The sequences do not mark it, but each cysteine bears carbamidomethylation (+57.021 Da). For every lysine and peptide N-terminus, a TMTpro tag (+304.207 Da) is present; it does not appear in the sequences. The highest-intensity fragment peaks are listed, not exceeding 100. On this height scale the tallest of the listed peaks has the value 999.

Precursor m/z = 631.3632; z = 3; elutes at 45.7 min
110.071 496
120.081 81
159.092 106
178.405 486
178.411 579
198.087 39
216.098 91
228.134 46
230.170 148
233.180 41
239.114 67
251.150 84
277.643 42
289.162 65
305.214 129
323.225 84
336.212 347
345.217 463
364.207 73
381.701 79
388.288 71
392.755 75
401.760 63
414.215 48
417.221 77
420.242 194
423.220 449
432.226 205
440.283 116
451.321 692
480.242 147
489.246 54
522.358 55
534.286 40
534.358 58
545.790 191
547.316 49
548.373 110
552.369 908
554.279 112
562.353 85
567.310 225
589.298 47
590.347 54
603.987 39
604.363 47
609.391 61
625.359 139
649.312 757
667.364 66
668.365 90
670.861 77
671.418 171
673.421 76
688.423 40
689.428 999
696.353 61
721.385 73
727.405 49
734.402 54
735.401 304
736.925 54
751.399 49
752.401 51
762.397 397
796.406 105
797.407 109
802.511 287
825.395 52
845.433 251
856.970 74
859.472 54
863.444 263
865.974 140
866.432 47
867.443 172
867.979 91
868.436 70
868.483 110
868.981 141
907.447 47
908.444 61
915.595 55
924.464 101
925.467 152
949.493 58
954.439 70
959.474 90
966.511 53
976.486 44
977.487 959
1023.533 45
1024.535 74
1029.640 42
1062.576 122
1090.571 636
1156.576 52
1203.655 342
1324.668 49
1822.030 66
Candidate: DGGDLTNLIHTK (almost certain, 99%)
Calculated mass: 1891.0660 Da; Intensity explained: 59%; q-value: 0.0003; Taxon: Homo sapiens; Observed mass: 1891.068 Da; Specificity: one end was not made by the enzyme; Order taken from the database: none
Peak assignments: y1 at 451.32 | y2 at 552.37 | y3 at 689.43 | y3^2 at 345.22 | y4 at 802.51 | y4^2 at 401.76 | y5 at 915.60 | y6 at 1029.64 | y11^2 at 736.93 | b1 at 420.24 | b3 at 534.29 | b4 at 649.31 | b5 at 762.40 | b6 at 863.44 | b7 at 977.49 | b8 at 1090.57 | b9 at 1203.66 | b10^2 at 670.86 | b11^2 at 721.39 | y2-H2O at 534.36 | y3-H2O at 671.42 | y3-H2O^2 at 336.21 | y4-H2O^2 at 392.76 | b6-H2O at 845.43 | b7-H2O at 959.47 | a5 at 734.40 | a7 at 949.49 | a8 at 1062.58 | precursor-H2O^3 at 625.36 | int TN-H2O at 198.09 | int TN at 216.10 | int NL at 228.13 | int HT at 239.11 | int IH at 251.15 | immonium H at 110.07 | intact tag at 305.21

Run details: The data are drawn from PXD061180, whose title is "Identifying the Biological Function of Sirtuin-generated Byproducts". The specimen is from Homo sapiens. Experimental condition: strain: HCT116; material: cell lysate; extract: soluble fraction after 48-58 °C heat gradient; multiplexed treatments: water control, O-acetyl-ADP-ribose, ADP-ribose, nicotinamide, NAD, AMP (1 mM each). The digesting enzyme was trypsin. The mass spectrometer used was Orbitrap Fusion Lumos, with HCD as the fragmentation method.